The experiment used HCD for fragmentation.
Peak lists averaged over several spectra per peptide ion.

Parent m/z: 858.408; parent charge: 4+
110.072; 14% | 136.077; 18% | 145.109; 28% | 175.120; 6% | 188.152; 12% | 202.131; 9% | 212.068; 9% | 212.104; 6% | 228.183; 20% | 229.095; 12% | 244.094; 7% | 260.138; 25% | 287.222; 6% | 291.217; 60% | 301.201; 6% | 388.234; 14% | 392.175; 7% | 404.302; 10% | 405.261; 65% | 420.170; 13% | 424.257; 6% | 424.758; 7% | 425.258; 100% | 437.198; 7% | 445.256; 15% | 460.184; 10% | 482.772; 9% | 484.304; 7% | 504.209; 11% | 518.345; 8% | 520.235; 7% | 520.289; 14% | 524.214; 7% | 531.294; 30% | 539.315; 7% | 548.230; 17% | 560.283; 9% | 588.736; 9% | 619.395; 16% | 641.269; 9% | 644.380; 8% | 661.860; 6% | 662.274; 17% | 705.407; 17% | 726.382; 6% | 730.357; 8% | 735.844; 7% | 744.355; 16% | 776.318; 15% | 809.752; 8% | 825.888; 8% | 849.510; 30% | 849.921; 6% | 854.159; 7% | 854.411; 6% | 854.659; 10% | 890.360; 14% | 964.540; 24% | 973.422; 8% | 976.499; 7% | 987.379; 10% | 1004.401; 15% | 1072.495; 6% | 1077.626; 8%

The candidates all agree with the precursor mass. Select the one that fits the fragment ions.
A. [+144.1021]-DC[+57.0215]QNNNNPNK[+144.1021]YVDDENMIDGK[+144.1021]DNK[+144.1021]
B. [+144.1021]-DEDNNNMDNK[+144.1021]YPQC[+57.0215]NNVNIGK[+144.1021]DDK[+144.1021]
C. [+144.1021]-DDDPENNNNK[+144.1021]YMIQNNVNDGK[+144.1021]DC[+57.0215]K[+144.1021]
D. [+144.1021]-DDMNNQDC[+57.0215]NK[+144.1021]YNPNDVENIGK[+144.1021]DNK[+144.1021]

Option A. b and y ions matched: 21 for A, 6 for B, 3 for C and 6 for D.

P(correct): 99%
Peak labels: {"291.217": "y1", "405.261": "y2", "520.289": "y3", "849.510": "y5", "425.258": "y5++", "964.540": "y6", "482.772": "y6++", "1077.626": "y7", "539.315": "y7++", "661.860": "y9++", "726.382": "y10++", "809.752": "y17+++", "260.138": "b1", "420.170": "b2", "548.230": "b3", "662.274": "b4", "776.318": "b5", "890.360": "b6", "1004.401": "b7", "744.355": "b10++", "825.888": "b11++", "388.234": "y2-NH3", "987.379": "b7-NH3", "735.844": "b10-NH3++", "392.175": "a2", "520.235": "a3", "854.159": "parent-NH3++++", "212.104": "internal-NP", "229.095": "internal-NN", "244.094": "internal-EN", "445.256": "internal-DGK[+144.1021]", "484.304": "internal-PNK[+144.1021]", "560.283": "internal-DGK[+144.1021]D", "136.077": "Imm-Y", "145.109": "tag ion", "854.411": "parent-NH3++++ isotope", "854.659": "parent-NH3++++ 2nd isotope"}